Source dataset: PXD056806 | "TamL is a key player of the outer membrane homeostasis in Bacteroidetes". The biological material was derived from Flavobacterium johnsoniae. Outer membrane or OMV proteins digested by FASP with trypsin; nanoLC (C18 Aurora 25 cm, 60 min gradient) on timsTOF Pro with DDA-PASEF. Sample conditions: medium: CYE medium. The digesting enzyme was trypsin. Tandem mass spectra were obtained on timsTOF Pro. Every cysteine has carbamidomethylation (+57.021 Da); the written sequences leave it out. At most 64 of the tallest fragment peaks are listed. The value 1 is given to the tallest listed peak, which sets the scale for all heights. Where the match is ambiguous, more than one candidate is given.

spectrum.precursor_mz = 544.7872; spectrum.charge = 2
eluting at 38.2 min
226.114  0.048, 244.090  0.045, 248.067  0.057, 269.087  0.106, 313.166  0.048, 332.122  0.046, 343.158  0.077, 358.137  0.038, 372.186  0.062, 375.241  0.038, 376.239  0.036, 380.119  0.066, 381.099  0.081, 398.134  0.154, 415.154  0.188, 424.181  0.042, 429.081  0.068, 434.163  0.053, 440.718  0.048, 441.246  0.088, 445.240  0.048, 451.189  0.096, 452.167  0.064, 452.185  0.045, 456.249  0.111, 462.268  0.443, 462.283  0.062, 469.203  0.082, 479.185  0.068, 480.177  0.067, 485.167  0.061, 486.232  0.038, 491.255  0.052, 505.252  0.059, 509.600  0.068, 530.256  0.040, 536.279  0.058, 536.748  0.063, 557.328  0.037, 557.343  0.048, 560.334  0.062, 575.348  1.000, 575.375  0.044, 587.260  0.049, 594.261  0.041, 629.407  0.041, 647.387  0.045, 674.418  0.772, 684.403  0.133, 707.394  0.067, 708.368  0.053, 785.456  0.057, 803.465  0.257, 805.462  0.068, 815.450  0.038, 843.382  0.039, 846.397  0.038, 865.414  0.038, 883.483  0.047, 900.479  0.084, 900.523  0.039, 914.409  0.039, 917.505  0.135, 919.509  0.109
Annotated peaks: 375.241 is y3 +SLR, 462.268 is y4 +S, 575.348 is y5 +L, 674.418 is y6 +V, 803.465 is y7 +E, 917.505 is y8 +N, 415.154 is b4, 445.240 is y4-NH3, 557.343 is y5-H2O, 785.456 is y7-H2O, 900.479 is y8-NH3, 269.087 is b3-NH3, 398.134 is b4-NH3, 536.279 is prec-NH3^2, 358.137 is NNE internal
Top candidate: GNNEVLSSLR, probability 99%
Mods: none | Chemical formula: C44H77N15O17 | Monoisotopic mass: 1087.5622 Da | Precursor mass error: -2.1 ppm | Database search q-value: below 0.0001 | Protein match: Thiol-disulfide isomerase or thioredoxin (SAMN05444388_104202, A0A1M5MKR5) | Protein positions: 41-50